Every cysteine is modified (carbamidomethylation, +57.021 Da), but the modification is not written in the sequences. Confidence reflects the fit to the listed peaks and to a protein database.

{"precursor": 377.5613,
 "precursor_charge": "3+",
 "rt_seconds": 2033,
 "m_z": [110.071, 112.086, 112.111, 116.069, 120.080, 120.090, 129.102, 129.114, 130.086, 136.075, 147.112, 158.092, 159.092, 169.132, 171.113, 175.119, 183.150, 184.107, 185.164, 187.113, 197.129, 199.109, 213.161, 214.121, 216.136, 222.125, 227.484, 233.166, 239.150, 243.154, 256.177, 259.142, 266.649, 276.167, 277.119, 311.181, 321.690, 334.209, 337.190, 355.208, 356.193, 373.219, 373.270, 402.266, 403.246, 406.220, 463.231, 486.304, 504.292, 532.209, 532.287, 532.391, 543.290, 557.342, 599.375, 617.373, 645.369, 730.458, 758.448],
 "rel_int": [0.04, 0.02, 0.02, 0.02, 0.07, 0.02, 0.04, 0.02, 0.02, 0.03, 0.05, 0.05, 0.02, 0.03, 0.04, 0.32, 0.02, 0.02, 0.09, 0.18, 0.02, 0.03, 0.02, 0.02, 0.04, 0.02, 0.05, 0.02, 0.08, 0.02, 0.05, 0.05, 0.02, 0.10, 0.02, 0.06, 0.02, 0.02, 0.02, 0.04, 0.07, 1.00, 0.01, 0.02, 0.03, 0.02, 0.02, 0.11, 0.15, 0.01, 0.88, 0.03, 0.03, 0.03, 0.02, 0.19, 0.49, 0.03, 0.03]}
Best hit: VRFEILPTR
Chance of being right: 99%
Precursor mass error: +1.1 ppm
Cleavages seen: 7 of 8
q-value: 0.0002
Observed mass: 1129.662 Da
Stretches of unproven order: V1-R2
Annotation: 112.086 imm(R-17) | 120.080 b2-17^2+ | 129.114 imm(R) | 158.092 y1-17 | 171.113 internal PT-28 | 175.119 y1 | 187.113 y3^2+ | 199.109 internal PT | 239.150 b2-17 | 256.177 b2 | 259.142 y2-17 | 266.649 b4^2+ | 276.167 y2 | 277.119 internal FE | 355.208 y3-18 | 356.193 y3-17 | 373.219 y3 | 403.246 b3 | 486.304 y4 | 504.292 a4 | 532.287 b4 | 617.373 a5 | 645.369 b5 | 730.458 a6 | 758.448 b6

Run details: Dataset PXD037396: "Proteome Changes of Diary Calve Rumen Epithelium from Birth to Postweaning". The sample comes from Bos taurus. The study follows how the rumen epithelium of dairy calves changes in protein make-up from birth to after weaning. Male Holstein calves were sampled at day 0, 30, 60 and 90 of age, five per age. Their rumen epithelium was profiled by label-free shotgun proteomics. Sample details: strain: Holstein; material: rumen epithelium. For digestion, trypsin was used. Note that the data were acquired on Q Exactive HF with HCD fragmentation.